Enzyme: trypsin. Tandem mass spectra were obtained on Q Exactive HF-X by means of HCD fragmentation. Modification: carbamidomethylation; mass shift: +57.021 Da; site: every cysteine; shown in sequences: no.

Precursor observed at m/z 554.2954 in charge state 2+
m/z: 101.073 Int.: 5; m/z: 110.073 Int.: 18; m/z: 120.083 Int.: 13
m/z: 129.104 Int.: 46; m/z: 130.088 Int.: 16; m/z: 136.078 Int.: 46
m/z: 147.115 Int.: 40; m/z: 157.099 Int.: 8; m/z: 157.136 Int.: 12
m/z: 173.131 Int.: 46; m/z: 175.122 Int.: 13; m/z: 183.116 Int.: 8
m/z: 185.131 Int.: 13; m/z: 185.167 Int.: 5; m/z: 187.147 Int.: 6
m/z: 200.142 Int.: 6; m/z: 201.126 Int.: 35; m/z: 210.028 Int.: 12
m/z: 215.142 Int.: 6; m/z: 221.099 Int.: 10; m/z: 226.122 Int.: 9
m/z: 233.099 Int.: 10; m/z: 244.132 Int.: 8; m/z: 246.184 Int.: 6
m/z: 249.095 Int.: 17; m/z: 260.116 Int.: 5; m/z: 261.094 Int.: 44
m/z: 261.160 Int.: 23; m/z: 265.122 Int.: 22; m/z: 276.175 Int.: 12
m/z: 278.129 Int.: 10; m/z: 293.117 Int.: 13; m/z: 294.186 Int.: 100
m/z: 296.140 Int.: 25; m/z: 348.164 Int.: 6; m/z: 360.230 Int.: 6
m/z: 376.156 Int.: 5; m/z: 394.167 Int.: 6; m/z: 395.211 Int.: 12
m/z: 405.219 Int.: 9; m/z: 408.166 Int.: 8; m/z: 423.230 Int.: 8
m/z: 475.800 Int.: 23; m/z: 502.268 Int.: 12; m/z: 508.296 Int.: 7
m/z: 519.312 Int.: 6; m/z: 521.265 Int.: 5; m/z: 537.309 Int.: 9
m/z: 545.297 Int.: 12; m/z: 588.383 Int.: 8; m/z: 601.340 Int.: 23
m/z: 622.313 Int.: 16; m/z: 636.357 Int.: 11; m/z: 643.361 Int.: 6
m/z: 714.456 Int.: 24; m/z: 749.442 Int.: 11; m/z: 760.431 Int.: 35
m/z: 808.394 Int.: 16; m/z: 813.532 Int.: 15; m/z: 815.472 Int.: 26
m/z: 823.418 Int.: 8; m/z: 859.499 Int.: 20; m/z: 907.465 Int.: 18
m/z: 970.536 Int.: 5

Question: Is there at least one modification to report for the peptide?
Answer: No reportable modification.

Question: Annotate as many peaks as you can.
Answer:
mz,ion
129.104,y1-H2O
130.088,y1-NH3
147.115,y1
173.131,a2
183.116,b2-H2O
200.142,y2-H2O
201.126,b2
521.265,y5
622.313,y6
808.394,y7
907.465,y8

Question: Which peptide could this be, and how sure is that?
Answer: TVVWTTSDAK
Assignment confidence: near certain